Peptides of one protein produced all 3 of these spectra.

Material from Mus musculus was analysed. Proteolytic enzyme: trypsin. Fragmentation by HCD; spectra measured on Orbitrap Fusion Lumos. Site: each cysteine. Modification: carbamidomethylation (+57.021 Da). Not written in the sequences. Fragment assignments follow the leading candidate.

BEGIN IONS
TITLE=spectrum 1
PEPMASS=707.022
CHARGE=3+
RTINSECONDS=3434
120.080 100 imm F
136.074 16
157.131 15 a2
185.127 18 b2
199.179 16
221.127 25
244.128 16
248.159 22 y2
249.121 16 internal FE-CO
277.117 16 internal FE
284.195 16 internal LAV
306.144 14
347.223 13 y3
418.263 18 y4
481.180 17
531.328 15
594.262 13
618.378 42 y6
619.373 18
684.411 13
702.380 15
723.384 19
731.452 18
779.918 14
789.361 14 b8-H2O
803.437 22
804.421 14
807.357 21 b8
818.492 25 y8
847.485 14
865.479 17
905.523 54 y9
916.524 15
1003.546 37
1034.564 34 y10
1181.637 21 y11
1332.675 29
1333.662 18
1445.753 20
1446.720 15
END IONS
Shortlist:
1) IADGTMAFMFESSLSLAVTK [very strong]

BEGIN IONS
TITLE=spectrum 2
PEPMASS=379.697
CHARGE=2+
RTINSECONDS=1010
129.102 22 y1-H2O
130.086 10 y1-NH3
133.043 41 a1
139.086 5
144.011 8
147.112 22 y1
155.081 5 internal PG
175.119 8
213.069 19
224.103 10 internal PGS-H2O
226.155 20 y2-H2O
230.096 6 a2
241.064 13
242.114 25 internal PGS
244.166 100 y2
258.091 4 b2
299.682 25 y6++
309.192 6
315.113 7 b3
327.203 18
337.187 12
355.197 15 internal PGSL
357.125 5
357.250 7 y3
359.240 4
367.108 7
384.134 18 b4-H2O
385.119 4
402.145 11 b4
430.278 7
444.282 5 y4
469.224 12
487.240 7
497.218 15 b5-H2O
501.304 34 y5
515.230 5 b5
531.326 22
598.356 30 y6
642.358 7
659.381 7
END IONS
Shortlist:
1) CPGSLPK [very strong]

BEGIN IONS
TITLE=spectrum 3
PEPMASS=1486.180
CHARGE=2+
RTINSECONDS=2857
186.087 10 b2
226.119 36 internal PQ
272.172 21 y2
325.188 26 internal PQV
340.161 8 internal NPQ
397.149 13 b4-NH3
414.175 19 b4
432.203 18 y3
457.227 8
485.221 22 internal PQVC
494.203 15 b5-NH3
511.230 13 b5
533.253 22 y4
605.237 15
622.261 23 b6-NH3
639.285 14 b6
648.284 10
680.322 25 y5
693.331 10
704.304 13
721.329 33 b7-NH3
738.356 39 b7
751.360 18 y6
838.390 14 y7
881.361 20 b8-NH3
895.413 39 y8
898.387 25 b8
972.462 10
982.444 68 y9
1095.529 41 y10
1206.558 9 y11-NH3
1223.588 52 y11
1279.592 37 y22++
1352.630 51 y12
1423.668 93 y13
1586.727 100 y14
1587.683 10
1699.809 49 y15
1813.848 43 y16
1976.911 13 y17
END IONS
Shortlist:
1) GQNNPQVCPYNLYAEQLSGSAFTCPR [very strong]

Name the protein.
Homogentisate 1,2-dioxygenase (Hgd, O09173).

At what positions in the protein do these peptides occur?
CPGSLPK (21-27), GQNNPQVCPYNLYAEQLSGSAFTCPR (28-53), IADGTMAFMFESSLSLAVTK (391-410).

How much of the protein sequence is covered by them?
A total of 53 of 445 residues (12%).